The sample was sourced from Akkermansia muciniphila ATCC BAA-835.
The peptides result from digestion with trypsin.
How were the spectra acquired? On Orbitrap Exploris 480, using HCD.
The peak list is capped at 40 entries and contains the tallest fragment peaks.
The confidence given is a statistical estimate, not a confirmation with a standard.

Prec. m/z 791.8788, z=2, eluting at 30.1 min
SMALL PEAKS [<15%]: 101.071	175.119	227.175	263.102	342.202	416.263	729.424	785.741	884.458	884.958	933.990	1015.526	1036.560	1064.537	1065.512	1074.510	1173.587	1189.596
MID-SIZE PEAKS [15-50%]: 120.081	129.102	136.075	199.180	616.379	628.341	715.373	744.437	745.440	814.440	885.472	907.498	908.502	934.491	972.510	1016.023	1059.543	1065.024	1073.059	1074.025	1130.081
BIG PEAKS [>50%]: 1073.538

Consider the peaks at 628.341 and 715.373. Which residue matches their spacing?
Measured gap 87.032 versus residue mass 87.032: a match to serine (S).

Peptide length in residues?
14 amino acid residues.

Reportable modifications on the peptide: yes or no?
No, none to report.

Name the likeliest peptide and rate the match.
- FDFNSSAVSPDQLR [0.99]

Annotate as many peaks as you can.
- y1 +R, 175.12
- y3 +QL, 416.26
- y5 +PD, 628.34
- y6 +S, 715.37
- y7 +V, 814.44
- y8 +A, 885.47
- y9 +S, 972.51
- y10 +S, 1059.54
- y11 +N, 1173.59
- b2 +FD, 263.10
- Q immonium, 101.07
- F immonium, 120.08
Likely interfering peptide: LLDYVKREDMAQYQSLIQR/3 at m/z 790.42, with b2 227.18, b3 342.20, y5 616.38, y6 744.44, y7 907.50